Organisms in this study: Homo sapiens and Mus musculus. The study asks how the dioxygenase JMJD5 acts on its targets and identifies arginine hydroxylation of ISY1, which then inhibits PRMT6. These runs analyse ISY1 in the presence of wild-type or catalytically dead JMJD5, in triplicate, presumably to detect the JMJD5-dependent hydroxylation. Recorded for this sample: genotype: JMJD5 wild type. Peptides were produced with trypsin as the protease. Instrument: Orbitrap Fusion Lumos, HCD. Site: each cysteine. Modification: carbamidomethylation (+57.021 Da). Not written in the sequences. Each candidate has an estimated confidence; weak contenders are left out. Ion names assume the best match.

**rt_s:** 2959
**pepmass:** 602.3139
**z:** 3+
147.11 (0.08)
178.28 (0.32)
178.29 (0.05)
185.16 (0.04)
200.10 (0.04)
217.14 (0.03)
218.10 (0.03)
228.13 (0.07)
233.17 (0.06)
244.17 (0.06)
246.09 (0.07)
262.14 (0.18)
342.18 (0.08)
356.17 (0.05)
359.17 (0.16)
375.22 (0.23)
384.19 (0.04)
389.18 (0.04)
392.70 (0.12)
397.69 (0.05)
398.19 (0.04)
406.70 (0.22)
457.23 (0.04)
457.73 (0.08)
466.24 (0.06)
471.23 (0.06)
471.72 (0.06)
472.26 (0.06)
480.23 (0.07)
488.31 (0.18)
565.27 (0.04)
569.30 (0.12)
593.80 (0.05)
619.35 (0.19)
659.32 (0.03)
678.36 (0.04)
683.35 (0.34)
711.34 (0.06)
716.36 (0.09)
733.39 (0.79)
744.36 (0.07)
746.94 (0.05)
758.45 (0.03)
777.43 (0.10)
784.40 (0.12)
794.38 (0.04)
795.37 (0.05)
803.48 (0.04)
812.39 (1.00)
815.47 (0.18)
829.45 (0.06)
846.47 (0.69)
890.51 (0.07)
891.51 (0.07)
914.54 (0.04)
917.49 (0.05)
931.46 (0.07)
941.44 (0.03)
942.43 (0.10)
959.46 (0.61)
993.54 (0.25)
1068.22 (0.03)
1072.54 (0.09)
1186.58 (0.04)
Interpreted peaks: y1 +K = 147.11, y2 +D = 262.14, y3 +L = 375.22, y4 +L = 488.31, y5 +M = 619.35, y6 +N = 733.39, y7 +L = 846.47, y8 +F = 993.54, b5 = 569.30, b6 +N = 683.35, b6++ = 342.18, b7 +E = 812.39, b7++ = 406.70, b8 +F = 959.46, b8++ = 480.23, b9 +L = 1072.54, b10 +N = 1186.58, b10++ = 593.80, b11++ +M = 659.32, y6-NH3 = 716.36, y7-NH3 = 829.45, b7-H2O = 794.38, b7-NH3 = 795.37, b7-H2O++ = 397.69, b7-NH3++ = 398.19, b8-H2O = 941.44, b8-NH3 = 942.43, b8-H2O++ = 471.23, b8-NH3++ = 471.72, a7 = 784.40, a8 = 931.46, int NM-CO = 218.10, int LN = 228.13, int NM = 246.09, int LNM = 359.17, int LNML = 472.26, int PRVDNE = 711.34
Leading candidate: TPRVDNEFLNMLLDK
Estimated confidence: 0.99
PTMs: none
Matched intensity: 78%
Cleavages seen: 10 of 14
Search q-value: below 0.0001
Neutral mass: 1803.920 Da
Order taken from the database: T1-D5